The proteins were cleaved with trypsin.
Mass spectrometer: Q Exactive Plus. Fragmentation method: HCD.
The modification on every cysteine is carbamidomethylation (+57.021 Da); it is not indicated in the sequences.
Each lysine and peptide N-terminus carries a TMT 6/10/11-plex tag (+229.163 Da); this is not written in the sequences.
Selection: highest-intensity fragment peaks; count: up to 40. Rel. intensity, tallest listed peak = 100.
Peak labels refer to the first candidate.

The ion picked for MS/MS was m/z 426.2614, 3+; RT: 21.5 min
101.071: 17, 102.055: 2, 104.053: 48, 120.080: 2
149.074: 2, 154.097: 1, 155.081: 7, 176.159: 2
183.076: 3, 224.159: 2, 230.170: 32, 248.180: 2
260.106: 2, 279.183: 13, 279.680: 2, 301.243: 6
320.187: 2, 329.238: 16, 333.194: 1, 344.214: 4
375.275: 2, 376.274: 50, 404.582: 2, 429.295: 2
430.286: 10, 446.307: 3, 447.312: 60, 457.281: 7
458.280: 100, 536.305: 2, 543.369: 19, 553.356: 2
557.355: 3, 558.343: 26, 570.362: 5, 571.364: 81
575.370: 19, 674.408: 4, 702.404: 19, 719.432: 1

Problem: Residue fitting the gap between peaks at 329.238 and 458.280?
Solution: Taking the difference yields 129.042, in agreement with glutamate (E), residue mass 129.043.

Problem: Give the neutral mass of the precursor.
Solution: Subtract 1.00728 from the m/z and multiply the result by 3: 1275.762 Da.

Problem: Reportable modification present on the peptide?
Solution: Nope.

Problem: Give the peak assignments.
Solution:
101.07 immonium Q
102.06 immonium E
104.05 immonium M
224.16 y2^2
230.17 intact tag
260.11 internal-MQ
301.24 a1
329.24 b1
376.27 y1
430.29 a2
447.31 y2
458.28 b2
543.37 a3
553.36 b3-H2O
557.36 y3-H2O
558.34 y3-NH3
571.36 b3
575.37 y3
674.41 a4
702.40 b4

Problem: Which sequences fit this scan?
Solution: VELMQAK, probability 0.99

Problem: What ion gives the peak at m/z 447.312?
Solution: The ion observed at m/z 447.312 is y2. It represents the last 2 residues (AK), charge 1+.

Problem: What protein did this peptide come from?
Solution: Apolipoprotein A-I (APOA1, P08250), residues 157 to 163.

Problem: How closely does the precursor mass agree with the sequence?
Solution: The deviation from the calculated m/z of 426.2615 is -0.2 ppm.

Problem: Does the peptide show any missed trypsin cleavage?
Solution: No site was missed.